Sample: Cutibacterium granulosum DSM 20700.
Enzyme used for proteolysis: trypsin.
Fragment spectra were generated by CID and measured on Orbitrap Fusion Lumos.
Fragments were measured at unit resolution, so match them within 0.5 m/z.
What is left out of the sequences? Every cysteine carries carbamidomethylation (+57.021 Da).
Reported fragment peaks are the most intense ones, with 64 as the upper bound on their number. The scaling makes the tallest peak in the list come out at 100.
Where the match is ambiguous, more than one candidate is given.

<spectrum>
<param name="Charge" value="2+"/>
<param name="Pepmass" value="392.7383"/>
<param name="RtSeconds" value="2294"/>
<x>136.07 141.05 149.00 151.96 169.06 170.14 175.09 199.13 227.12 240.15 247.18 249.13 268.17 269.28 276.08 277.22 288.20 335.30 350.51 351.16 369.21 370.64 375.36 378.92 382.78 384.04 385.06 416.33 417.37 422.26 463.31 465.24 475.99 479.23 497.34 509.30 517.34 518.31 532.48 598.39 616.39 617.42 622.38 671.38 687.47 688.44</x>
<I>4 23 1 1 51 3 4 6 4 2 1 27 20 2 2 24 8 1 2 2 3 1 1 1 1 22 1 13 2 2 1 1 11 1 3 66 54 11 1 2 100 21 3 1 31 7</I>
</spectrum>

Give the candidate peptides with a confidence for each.
PAVTQLR
Estimated confidence: 0.99
Lower-ranked matches: none

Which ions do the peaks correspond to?
616.39 -> y5, 517.34 -> y4, 169.06 -> b2, 687.47 -> y6, 141.05 -> a2, 384.04 -> prec-18^2+, 617.42 -> y5 13C, 268.17 -> b3, 416.33 -> y3, 518.31 -> y4 13C, 288.20 -> y2, 688.44 -> y6 13C, 175.09 -> y1, 497.34 -> b5, 369.21 -> b4, 417.37 -> y3 13C

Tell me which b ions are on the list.
b2, b3, b4 and b5.